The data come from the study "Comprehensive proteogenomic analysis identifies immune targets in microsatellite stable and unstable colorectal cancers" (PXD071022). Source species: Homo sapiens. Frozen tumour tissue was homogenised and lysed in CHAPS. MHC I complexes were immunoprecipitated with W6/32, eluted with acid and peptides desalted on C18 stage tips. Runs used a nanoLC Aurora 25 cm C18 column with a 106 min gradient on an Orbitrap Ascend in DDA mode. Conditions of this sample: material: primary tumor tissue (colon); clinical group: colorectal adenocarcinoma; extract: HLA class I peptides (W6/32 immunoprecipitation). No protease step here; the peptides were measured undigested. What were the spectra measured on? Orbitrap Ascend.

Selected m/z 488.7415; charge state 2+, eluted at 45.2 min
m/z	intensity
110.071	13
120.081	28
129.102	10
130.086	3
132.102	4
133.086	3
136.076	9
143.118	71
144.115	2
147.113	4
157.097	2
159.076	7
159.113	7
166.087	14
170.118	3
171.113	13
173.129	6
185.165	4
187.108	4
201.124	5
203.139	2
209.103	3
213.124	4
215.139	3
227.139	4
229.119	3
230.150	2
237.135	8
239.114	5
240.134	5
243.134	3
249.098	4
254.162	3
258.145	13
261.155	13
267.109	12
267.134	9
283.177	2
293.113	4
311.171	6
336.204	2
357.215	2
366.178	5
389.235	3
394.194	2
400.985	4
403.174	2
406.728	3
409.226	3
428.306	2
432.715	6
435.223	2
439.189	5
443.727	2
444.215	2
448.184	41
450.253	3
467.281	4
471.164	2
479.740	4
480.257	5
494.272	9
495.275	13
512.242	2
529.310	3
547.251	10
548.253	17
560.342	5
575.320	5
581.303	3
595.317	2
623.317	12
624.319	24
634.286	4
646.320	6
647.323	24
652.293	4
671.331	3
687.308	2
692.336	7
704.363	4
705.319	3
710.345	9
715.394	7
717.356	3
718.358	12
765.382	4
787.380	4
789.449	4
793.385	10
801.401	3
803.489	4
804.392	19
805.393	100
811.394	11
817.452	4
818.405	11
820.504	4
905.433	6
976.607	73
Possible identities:
* ASIAHTETF (confidence 0.99)
Error: +2.3 ppm
Bonds covered: 8 of 8
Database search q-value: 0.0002
Species: Homo sapiens
Neutral mass: 975.468 Da
Identified fragments: 110.071 is H immonium, 120.081 is F immonium, 159.076 is b2, 166.087 is y1, 267.134 is y2, 444.215 is y8-18^2, 479.740 is prec-18^2, 480.257 is b5, 581.303 is b6, 634.286 is y5, 687.308 is y6-18, 692.336 is b7-18, 705.319 is y6, 710.345 is b7, 793.385 is b8-18, 811.394 is b8, 818.405 is y7, 905.433 is y8